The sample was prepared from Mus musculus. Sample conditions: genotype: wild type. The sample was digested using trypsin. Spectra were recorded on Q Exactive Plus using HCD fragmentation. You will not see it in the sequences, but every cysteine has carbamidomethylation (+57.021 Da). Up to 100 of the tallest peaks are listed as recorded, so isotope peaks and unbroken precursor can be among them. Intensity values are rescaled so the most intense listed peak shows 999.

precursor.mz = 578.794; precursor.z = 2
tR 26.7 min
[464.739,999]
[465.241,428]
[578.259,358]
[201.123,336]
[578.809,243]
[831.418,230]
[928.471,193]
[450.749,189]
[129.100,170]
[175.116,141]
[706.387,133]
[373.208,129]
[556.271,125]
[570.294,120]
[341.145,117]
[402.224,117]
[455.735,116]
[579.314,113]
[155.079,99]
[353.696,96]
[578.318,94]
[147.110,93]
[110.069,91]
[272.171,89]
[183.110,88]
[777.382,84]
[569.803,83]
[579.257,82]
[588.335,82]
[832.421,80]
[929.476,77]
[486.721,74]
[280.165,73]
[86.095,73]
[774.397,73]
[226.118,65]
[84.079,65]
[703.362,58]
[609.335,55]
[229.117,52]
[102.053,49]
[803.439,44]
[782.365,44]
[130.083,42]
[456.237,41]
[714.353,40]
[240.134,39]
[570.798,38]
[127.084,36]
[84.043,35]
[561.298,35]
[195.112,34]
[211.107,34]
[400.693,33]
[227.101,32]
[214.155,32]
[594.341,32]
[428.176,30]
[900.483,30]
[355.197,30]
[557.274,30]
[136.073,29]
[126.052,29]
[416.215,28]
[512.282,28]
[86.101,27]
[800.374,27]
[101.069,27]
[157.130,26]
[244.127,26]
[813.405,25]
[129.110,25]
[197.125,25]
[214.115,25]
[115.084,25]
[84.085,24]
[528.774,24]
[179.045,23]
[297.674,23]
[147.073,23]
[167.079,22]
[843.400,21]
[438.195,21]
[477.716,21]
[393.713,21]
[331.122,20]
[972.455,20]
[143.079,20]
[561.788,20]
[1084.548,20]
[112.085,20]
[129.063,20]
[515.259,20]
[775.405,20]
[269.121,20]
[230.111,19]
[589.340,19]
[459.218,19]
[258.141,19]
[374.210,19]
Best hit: EVPGADSKPEK
Estimated probability: 0.99
PTMs: none; Molecular formula: C49H81N13O19; Calculated monoisotopic mass: 1155.5772 Da; Source protein: Adhesion G protein-coupled receptor B1 (Adgrb1, Q3UHD1); Residues: 1510-1520; Organism: Mus musculus; Measured neutral mass: 1155.573 Da; Order taken from the database: E1-V2, S7-K8, P9-K11
Ions assigned: 84.043 = Imm-E-H2O, 84.079 = Imm-K-NH3, 102.053 = a1, 130.083 = y1-NH3, 201.123 = a2, 211.107 = b2-H2O, 226.118 = internal PGA, 229.117 = b2, 258.141 = y2-H2O, 331.122 = internal GADS, 341.145 = internal PGAD, 355.197 = y3-H2O, 373.208 = y3, 374.210 = y3+i, 416.215 = y8(2+), 428.176 = internal PGADS, 455.735 = y9-H2O(2+), 456.237 = y9-H2O(2+)+i, 464.739 = y9(2+), 465.241 = y9(2+)+i, 556.271 = internal PGADSK, 557.274 = internal PGADSK+i, 588.335 = y5, 589.340 = y5+i, 703.362 = y6, 774.397 = y7, 775.405 = y7+i, 813.405 = y8-H2O, 831.418 = y8, 832.421 = y8+i, 928.471 = y9, 929.476 = y9+i